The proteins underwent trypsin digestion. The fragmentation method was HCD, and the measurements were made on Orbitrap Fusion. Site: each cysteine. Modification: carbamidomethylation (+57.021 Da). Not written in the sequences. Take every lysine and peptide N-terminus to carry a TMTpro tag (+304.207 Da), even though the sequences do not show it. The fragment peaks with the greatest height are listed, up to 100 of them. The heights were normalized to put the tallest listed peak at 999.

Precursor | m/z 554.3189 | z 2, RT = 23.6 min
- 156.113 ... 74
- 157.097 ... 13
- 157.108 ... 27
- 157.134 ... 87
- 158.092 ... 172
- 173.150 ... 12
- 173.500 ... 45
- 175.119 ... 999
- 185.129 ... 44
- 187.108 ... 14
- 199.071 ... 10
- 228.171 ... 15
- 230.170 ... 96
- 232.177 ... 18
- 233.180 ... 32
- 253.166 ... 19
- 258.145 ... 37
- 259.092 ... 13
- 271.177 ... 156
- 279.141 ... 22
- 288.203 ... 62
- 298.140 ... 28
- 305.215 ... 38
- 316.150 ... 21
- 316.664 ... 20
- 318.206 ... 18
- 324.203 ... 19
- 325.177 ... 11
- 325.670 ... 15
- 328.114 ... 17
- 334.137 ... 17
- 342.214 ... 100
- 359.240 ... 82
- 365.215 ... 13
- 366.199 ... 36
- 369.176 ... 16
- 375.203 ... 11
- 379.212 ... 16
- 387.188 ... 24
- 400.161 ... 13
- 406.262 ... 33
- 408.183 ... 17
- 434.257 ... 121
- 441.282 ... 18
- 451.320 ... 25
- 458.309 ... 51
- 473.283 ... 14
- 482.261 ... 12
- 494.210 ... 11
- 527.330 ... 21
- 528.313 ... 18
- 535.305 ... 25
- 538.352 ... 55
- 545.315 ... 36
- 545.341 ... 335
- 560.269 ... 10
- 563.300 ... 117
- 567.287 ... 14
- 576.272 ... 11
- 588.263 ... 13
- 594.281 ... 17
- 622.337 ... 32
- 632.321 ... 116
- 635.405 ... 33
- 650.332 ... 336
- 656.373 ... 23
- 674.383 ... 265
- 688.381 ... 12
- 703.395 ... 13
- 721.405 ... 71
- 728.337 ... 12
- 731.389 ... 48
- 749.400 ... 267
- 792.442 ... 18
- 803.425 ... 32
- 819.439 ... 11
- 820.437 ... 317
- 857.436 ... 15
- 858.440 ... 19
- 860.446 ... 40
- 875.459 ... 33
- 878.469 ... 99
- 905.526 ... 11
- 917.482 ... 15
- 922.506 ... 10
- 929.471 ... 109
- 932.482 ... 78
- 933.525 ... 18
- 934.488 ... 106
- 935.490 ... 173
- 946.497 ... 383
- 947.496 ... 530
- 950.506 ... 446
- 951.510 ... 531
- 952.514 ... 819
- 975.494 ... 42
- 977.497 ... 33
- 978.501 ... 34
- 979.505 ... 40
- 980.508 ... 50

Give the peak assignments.
175.119 y1, 650.332 b3, 545.341 y5, 820.437 b5, 674.383 y6, 158.092 y1-NH3, 271.177 y2-NH3, 434.257 b1, 563.300 b2, 632.321 b3-H2O, 288.203 y2, 458.309 y4, 305.215 intact tag, 258.145 internal-SGL, 545.315 parent-H2O++, 406.262 a1, 622.337 a3, 157.108 y1-H2O, 535.305 a2, 387.188 internal-ESGL, 656.373 y6-H2O, 527.330 y5-H2O, 933.525 b6, 528.313 y5-NH3, 441.282 y4-NH3, 792.442 a5, 905.526 a6

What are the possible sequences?
  EESGLIR 90%